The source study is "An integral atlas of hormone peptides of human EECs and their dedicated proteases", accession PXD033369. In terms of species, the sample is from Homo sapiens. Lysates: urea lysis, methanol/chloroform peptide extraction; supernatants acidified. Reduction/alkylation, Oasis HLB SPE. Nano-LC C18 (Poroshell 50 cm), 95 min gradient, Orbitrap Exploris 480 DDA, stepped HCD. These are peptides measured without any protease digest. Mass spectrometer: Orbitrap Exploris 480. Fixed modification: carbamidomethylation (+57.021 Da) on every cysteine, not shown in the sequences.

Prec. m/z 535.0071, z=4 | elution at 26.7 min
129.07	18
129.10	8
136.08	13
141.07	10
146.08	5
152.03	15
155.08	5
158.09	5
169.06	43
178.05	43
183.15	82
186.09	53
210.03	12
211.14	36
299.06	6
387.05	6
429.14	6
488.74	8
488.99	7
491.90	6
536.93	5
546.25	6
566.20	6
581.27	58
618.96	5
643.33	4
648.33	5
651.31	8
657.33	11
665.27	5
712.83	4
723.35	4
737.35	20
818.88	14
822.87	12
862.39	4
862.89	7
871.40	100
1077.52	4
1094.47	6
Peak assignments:
136.08: imm. Y
155.08: internal PG
158.09: a2
169.06: b2-NH3
183.15: internal PL-CO
186.09: b2
211.14: internal PL
429.14: y3
488.74: y17^4+
488.99: y17^4+ 13C
566.20: y4
581.27: y15^3+
618.96: y16^3+
648.33: internal PGYTTK
651.31: y17^3+
665.27: y5
712.83: y12^2+
822.87: y14^2+
862.39: y15-H2O^2+
862.89: y15-NH3^2+
871.40: y15^2+
1094.47: y9
Candidate: GQPLPGYTTKGKEDVHCYS
Confidence: 0.99
PTMs: only the fixed ones | Formula: C93H141N25O31S | Precursor error: +2.2 ppm | Bond coverage: 9 of 18 | Protein's organism: Homo sapiens | Order not fixed by the main ion series: G1-Q2, G6-Y7, T8-K10, G11-D14, C17-S19